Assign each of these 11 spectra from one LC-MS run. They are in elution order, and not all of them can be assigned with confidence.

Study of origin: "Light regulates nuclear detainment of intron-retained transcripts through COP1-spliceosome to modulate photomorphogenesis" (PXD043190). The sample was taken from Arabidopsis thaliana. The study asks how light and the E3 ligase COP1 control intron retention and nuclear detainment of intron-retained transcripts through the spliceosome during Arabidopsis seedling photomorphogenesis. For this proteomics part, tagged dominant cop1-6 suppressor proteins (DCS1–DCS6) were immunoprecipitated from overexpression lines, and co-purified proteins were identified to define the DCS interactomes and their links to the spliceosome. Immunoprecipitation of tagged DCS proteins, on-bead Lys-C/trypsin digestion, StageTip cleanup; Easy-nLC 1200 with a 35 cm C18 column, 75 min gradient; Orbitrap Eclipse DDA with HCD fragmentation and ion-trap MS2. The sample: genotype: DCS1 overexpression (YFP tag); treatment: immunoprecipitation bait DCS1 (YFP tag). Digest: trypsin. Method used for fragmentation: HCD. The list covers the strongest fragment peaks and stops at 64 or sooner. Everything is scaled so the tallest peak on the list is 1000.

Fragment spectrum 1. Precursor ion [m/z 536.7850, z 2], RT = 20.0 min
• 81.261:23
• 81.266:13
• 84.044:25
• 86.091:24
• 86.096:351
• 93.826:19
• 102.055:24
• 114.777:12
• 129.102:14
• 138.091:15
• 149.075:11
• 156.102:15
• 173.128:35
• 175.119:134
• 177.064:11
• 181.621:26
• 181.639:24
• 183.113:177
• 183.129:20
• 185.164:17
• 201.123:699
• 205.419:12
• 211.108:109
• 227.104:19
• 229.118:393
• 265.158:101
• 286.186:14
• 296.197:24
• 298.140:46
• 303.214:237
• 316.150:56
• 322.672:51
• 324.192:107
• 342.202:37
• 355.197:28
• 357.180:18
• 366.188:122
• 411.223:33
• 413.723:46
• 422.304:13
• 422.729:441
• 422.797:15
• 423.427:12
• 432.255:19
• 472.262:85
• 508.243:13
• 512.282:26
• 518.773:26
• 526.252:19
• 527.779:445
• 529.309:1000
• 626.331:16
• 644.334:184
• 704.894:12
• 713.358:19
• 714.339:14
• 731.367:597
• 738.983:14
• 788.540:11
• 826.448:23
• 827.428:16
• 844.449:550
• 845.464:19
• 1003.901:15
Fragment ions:
84.04  E-H2O immonium
86.10  L/I immonium
102.06  a1
175.12  y1
201.12  a2
211.11  b2-H2O
227.10  internal-PE
229.12  b2
265.16  y4^2
286.19  y2-NH3
298.14  internal-LSD-H2O
303.21  y2
316.15  internal-LSD
322.67  y5^2
324.19  b3-H2O
342.20  b3
355.20  internal-PEK
357.18  y6-H2O^2
366.19  y6^2
411.22  b4-H2O
413.72  y7-H2O^2
422.73  y7^2
432.26  y3
472.26  y8^2
512.28  y4-NH3
526.25  b5-H2O
527.78  precursor-H2O^2
529.31  y4
626.33  y5-H2O
644.33  y5
713.36  y6-H2O
714.34  y6-NH3
731.37  y6
826.45  y7-H2O
827.43  y7-NH3
844.45  y7
Suggested sequence: EVLSDPEKR 99%
Molecular formula: C45H77N13O17
Mass error: -0.6 ppm
Termini: one end was not made by the enzyme

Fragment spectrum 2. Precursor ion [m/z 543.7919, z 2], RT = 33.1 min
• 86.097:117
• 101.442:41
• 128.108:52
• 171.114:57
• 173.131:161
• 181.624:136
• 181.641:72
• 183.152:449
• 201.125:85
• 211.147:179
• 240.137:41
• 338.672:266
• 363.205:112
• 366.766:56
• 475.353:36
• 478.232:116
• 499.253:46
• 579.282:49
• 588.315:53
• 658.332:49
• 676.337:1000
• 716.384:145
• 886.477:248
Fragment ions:
86.10  L/I immonium
173.13  a2
183.15  internal-PI-CO
201.13  b2
211.15  internal-PI
338.67  y6^2
363.21  y3
478.23  y4
579.28  y5
658.33  y6-H2O
676.34  y6
886.48  y8
Suggested sequence: VTPIPTDSTR 99%
Molecular formula: C46H79N13O17
Mass error: -2.2 ppm
Termini: one end was not made by the enzyme

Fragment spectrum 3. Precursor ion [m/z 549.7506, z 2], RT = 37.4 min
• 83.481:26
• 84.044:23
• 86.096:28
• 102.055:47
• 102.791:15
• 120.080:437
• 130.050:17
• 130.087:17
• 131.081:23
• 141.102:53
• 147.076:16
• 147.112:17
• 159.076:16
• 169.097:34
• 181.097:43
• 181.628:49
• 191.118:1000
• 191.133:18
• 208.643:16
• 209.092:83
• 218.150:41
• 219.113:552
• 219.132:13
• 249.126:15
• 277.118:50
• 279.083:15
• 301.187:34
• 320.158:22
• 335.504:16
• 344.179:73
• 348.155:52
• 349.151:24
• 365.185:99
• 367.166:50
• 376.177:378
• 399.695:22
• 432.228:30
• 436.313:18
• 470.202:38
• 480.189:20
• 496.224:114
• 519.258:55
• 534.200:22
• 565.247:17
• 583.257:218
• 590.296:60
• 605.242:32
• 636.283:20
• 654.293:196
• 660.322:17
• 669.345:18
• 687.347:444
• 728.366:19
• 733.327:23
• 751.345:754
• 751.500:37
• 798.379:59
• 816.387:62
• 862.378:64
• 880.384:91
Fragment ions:
84.04  E-H2O immonium
102.06  E immonium
120.08  F immonium
130.09  y1-NH3
131.08  internal-AS-CO
141.10  internal-PA-CO
147.11  y1
159.08  internal-AS
169.10  internal-PA
191.12  a2
218.15  y2
219.11  b2
277.12  internal-FE
279.08  internal-MM(ox)
301.19  y3-CH4SO
320.16  a3
344.18  y7-CH4SO^2
348.16  b3
365.19  y3
376.18  y7^2
432.23  y4-CH4SO
496.22  y4
519.26  y5-CH4SO
534.20  internal-PASMM(ox)
565.25  y5-H2O
583.26  y5
590.30  y6-CH4SO
605.24  internal-PASMM(ox)A
636.28  y6-H2O
654.29  y6
687.35  y7-CH4SO
751.35  y7
816.39  y8-CH4SO
862.38  y8-H2O
880.38  y8
Suggested sequence: AFEPASMM(ox)AK 95%
Molecular formula: C47H75N11O15S2
Mass error: -1.7 ppm
Termini: one end was not made by the enzyme

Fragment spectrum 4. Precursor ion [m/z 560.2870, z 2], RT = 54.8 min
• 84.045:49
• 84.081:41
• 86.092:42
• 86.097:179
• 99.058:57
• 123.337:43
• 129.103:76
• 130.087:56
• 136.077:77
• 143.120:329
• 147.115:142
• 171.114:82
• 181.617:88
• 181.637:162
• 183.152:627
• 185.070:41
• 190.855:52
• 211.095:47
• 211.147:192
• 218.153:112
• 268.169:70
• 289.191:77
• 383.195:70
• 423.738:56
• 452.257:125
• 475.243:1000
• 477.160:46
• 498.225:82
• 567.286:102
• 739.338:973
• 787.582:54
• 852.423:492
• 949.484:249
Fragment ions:
84.08  K-NH3 immonium
86.10  L/I immonium
129.10  y1-H2O
130.09  y1-NH3
136.08  Y immonium
143.12  a2
147.12  y1
171.11  b2
183.15  internal-LP-CO
211.15  internal-LP
218.15  y2
268.17  b3
289.19  y3
383.20  internal-PLGD
452.26  y4
475.24  y9^2
498.23  internal-PLGDD
567.29  y5
739.34  y7
852.42  y8
949.48  y9
Suggested sequence: GLPLGDDYAAK 99%
Molecular formula: C50H78N12O17
Mass error: -1.2 ppm
Termini: one end was not made by the enzyme

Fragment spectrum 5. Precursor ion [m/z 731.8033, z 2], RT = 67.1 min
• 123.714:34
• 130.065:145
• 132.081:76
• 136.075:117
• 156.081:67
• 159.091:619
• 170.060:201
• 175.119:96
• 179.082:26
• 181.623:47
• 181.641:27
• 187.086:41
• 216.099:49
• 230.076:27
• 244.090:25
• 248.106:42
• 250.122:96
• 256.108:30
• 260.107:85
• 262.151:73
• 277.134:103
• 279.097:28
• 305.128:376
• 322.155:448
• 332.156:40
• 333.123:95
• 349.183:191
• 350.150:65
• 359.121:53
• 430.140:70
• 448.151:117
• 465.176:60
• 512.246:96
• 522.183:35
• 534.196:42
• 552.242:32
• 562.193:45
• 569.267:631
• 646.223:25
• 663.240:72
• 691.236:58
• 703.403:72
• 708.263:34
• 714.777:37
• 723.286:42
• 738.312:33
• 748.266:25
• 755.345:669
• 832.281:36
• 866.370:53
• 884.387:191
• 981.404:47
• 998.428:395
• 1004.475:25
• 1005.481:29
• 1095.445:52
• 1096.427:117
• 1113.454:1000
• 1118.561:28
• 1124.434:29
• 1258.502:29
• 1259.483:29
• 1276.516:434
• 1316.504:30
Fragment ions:
136.08  Y immonium
159.09  W immonium
175.12  y1
216.10  internal-NE-CO
230.08  internal-DN
244.09  internal-NE
262.15  y2
279.10  internal-YD
322.16  a2
332.16  y3-NH3
349.18  y3
350.15  b2
359.12  internal-DNE
465.18  b3
512.25  y4
522.18  internal-YDNE
552.24  y5-NH3
562.19  b4-NH3
569.27  y5
691.24  b5-NH3
708.26  b5
723.29  precursor-NH3^2
755.35  y6
866.37  y7-H2O
884.39  y7
981.40  y8-NH3
998.43  y8
1095.45  y9-H2O
1113.45  y9
1258.50  y10-H2O
1259.48  y10-NH3
1276.52  y10
Suggested sequence: WYDNEWGYSSR 99%
Molecular formula: C67H83N17O21
Mass error: -2.0 ppm
Termini: one end was not made by the enzyme

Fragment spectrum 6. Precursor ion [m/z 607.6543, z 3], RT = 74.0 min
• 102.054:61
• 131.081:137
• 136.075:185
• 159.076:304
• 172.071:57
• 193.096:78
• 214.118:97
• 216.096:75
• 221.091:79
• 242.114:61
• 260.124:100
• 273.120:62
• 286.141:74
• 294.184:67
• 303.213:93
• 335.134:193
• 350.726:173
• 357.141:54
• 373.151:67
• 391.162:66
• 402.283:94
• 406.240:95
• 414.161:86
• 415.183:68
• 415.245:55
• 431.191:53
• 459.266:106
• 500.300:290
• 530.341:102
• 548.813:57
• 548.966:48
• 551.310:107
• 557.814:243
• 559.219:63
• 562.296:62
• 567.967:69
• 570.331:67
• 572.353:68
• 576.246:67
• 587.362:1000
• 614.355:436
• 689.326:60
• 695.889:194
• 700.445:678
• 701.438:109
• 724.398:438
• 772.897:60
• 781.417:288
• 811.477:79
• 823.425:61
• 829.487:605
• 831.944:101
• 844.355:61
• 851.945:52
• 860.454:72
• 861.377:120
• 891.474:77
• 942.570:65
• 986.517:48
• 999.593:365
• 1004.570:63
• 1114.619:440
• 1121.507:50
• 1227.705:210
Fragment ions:
102.05  E immonium
131.08  a2
136.08  Y immonium
159.08  b2
172.07  internal-NG
193.10  internal-GY-CO
216.10  internal-TN
221.09  internal-GY
242.11  b3-H2O
260.12  b3
273.12  internal-GTN
286.14  internal-LDG
294.18  y5^2
303.21  y2
335.13  internal-NGY
350.73  y6^2
357.14  b4-NH3
402.28  y3
406.24  y7-H2O^2
414.16  b5-NH3
415.18  internal-DGLE
415.25  y7^2
431.19  b5
500.30  y9^2
530.34  y4
548.81  y10-H2O^2
557.81  y10^2
570.33  y5-NH3
576.25  b6-H2O
587.36  y5
614.36  y11^2
689.33  b7-H2O
695.89  y12^2
700.45  y6
724.40  y13^2
781.42  y14^2
811.48  y7-H2O
823.43  y15-NH3^2
829.49  y7
831.94  y15^2
851.95  y16-NH3^2
860.45  y16^2
861.38  b9-H2O
942.57  y8
999.59  y9
1114.62  y10
1121.51  b11
1227.71  y11
Suggested sequence: TGTNGYLDGLEIGQVRK 99%
Molecular formula: C78H129N23O27
Mass error: -1.0 ppm
Protein: ATP synthase subunit alpha, chloroplastic (atpA, P56757)
Termini: one end was not made by the enzyme

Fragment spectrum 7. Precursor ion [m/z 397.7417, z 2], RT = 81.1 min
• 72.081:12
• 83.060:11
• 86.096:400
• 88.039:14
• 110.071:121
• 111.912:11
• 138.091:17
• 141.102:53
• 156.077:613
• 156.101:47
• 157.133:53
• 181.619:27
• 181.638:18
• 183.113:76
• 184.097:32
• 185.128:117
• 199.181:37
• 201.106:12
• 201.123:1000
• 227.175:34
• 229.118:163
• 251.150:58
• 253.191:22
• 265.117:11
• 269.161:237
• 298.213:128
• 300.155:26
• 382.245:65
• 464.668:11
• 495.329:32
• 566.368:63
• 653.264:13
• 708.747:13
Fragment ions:
86.10  L/I immonium
88.04  a1
110.07  H immonium
156.08  y1
157.13  internal-LA-CO
185.13  internal-LA
199.18  internal-LI-CO
201.12  a2
227.18  internal-LI
229.12  b2
251.15  y2-H2O
269.16  y2
298.21  internal-LAL
300.16  b3
382.25  y3
495.33  y4
566.37  y5
Suggested sequence: DLALIIH 50%; alternatively DLALLIH 50%
The I/L forms fit the peaks equally well.

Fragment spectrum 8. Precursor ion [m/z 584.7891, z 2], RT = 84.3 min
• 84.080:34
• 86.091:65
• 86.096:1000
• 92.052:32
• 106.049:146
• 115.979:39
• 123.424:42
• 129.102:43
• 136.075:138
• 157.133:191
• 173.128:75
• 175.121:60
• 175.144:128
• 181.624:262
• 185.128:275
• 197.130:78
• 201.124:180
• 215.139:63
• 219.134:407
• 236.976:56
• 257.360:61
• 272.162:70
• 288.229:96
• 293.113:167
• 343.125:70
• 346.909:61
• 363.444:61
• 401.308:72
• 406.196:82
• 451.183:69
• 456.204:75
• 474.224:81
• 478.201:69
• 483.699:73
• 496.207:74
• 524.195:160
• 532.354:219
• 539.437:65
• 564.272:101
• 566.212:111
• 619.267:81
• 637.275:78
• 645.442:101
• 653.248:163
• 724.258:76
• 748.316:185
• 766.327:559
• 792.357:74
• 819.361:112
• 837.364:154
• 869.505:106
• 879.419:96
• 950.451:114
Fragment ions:
86.10  L/I immonium
106.05  y1
136.08  Y immonium
157.13  internal-IA-CO
173.13  a2
185.13  internal-IA
201.12  b2
219.13  y2
272.16  y3-H2O
293.11  internal-YE
406.20  internal-YEI
451.18  internal-SAYE
456.20  b5-H2O
474.22  b5
619.27  b6-H2O
637.28  b6
748.32  b7-H2O
766.33  b7
879.42  b8
950.45  b9
Suggested sequence: LSDSAYEIALS 99%
Molecular formula: C51H81N11O20
Mass error: -2.0 ppm
Termini: one end was not made by the enzyme

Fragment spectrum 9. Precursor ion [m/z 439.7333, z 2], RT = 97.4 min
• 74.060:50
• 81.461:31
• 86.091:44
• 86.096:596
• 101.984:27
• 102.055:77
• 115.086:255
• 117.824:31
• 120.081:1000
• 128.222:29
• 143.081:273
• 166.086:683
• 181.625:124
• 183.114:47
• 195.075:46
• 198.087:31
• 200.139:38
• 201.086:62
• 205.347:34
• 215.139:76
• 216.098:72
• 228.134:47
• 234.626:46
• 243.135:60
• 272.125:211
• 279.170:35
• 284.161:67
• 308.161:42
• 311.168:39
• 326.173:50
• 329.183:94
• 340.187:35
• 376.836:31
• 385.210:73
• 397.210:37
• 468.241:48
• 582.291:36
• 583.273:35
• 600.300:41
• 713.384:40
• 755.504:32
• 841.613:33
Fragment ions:
74.06  T immonium
86.10  L/I immonium
102.06  E immonium
115.09  a2
120.08  F immonium
143.08  b2
166.09  y1
198.09  internal-TN-H2O
200.14  internal-NL-CO
201.09  internal-AE
215.14  internal-LT
216.10  internal-TN
228.13  internal-NL
243.14  internal-EL
272.13  b3
279.17  y2
329.18  internal-LTN
385.21  b4
468.24  b5-H2O
582.29  b6-H2O
583.27  b6-NH3
600.30  b6
713.38  b7
Suggested sequence: AAELTNLF 98%
Molecular formula: C40H63N9O13
Mass error: -2.8 ppm
Termini: one end was not made by the enzyme

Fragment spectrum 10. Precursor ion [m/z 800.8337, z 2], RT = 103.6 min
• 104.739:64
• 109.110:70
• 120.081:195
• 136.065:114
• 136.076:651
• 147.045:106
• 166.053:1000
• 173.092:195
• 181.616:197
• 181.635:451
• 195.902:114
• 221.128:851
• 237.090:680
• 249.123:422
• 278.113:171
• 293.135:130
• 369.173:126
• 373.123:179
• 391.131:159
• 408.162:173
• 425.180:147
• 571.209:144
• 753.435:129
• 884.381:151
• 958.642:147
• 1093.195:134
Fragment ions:
120.08  F immonium
136.08  Y immonium
166.05  y1
173.09  y2-CH4SO
221.13  a2
237.09  y2
249.12  b2
278.11  internal-YN
391.13  y4-NH3
425.18  internal-FYN
Suggested sequence: TFYNLEDFYGNAM(ox) 90%
Molecular formula: C73H97N15O24S
Mass error: -1.4 ppm
Termini: one end was not made by the enzyme

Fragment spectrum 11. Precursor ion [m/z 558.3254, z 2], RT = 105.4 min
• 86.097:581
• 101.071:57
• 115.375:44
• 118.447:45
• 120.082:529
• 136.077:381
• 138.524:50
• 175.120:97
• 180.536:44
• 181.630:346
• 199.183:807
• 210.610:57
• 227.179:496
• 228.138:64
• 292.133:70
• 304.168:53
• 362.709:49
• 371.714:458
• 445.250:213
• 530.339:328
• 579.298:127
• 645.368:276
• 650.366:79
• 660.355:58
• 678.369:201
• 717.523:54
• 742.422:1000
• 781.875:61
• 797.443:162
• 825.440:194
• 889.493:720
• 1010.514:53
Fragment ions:
86.10  L/I immonium
120.08  F immonium
175.12  y1
199.18  a2
227.18  b2
304.17  y2
362.71  y6-H2O^2
371.71  y6^2
445.25  y7^2
530.34  y4
645.37  y5
742.42  y6
889.49  y7
Suggested sequence: LIFPDLLER 99%
Molecular formula: C53H86N12O14
Mass error: -2.1 ppm
Termini: one end was not made by the enzyme